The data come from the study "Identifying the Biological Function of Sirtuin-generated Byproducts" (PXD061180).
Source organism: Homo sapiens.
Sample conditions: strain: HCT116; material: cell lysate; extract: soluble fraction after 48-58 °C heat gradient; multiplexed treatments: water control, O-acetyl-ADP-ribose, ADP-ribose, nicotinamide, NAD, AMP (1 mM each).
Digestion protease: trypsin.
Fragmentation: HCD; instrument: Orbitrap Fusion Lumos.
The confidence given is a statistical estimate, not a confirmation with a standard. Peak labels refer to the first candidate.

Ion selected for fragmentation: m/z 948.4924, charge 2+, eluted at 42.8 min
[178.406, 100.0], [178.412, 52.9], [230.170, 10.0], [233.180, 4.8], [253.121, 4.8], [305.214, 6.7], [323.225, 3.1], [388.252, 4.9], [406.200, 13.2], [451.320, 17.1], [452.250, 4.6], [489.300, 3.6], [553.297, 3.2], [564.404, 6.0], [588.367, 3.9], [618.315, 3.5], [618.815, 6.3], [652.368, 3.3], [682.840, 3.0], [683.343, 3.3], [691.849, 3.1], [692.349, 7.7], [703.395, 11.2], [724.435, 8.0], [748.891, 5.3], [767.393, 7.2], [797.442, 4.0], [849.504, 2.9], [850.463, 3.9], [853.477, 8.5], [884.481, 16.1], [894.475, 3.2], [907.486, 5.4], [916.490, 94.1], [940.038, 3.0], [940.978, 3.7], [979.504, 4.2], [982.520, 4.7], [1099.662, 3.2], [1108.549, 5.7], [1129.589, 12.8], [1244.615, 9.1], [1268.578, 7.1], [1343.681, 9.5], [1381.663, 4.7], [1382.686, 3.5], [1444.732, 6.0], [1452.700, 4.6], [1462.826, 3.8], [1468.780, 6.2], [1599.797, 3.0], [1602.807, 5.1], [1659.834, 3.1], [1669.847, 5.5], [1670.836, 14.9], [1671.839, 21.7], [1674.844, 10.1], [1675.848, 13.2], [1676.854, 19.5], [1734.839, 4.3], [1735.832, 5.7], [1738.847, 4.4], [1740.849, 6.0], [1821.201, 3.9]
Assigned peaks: 305.21 = intact tag, 451.32 = y1+, 452.25 = b1+, 489.30 = b2-CH4SO+, 553.30 = b2+, 564.40 = y2+, 588.37 = b3-CH4SO+, 652.37 = b3+, 703.40 = b4-CH4SO+, 724.44 = y3+, 767.39 = b4+, 850.46 = b5-CH4SO+, 853.48 = y4+, 916.49 = precursor-CH4SO++, 979.50 = b6-CH4SO+, 982.52 = y5+, 1108.55 = b7-CH4SO+, 1129.59 = y6+, 1244.62 = y7+, 1268.58 = b8-CH4SO+, 1343.68 = y8+, 1381.66 = b9-CH4SO+, 1444.73 = y9+
ID: [+304.2071]-M[+15.9949]TVDFEEC[+57.0215]LK[+304.2071]
Estimated probability: 0.99
Mods: a TMTpro tag on the N-terminus, oxidation on M1, carbamidomethylation on C8 and a TMTpro tag on K10 | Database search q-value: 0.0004 | Protein match: Arf-GAP with coiled-coil, ANK repeat and PH domain-containing protein 2 (ACAP2, Q15057) | Position in protein: 3-12 | Species: Homo sapiens | Precursor neutral mass: 1894.970 Da | Stretches of unproven order: none